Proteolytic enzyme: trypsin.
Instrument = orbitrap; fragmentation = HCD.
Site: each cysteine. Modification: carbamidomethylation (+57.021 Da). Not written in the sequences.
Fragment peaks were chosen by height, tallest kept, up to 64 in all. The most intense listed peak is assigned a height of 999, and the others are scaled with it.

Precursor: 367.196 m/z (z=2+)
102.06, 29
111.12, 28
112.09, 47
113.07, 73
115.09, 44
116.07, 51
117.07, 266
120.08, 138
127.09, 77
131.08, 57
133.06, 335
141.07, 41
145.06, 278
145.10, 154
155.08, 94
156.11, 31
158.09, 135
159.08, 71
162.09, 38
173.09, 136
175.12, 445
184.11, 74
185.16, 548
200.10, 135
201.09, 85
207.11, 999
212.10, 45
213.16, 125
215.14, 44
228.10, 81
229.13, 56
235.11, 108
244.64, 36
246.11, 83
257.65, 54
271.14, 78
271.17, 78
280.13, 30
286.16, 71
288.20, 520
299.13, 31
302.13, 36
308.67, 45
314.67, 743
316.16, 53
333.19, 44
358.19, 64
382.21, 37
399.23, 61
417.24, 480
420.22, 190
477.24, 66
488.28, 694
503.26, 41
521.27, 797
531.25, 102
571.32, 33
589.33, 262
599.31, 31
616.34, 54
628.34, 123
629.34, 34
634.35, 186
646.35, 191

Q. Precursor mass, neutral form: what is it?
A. 732.377 Da = 2 × (m/z − 1.00728).

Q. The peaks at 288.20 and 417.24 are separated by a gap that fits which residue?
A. Between the peaks lies a gap of 129.04, matching glutamate (E), for which the residue mass is 129.04.

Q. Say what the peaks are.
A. 314.67 (y6-18^2); 488.28 (y4); 288.20 (y2); 417.24 (y3); 175.12 (y1); 145.06 (b2); 117.07 (a2); 589.33 (y5); 646.35 (y6); 145.10 (int. TA-28); 173.09 (int. TA); 158.09 (y1-17); 628.34 (y6-18); 155.08 (int. TA-18); 201.09 (int. AE); 246.11 (b3); 228.10 (b3-18); 271.17 (y2-17); 286.16 (y5-18^2); 159.08 (int. GT); 358.19 (parent-18^2); 399.23 (y3-18); 131.08 (int. GT-28); 112.09 (immonium R-17); 141.07 (int. GT-18); 302.13 (int. TAE); 244.64 (y4^2); 571.32 (y5-18); 299.13 (b4-18); 102.06 (immonium E)

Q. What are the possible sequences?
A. SGTAELR (99%)

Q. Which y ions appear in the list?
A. y1, y2, y3, y4, y5 and y6.

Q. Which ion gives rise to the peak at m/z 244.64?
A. The ion y4^2 accounts for m/z 244.64: the last 4 residues (AELR), charge 2+.

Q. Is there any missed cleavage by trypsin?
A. No site was missed.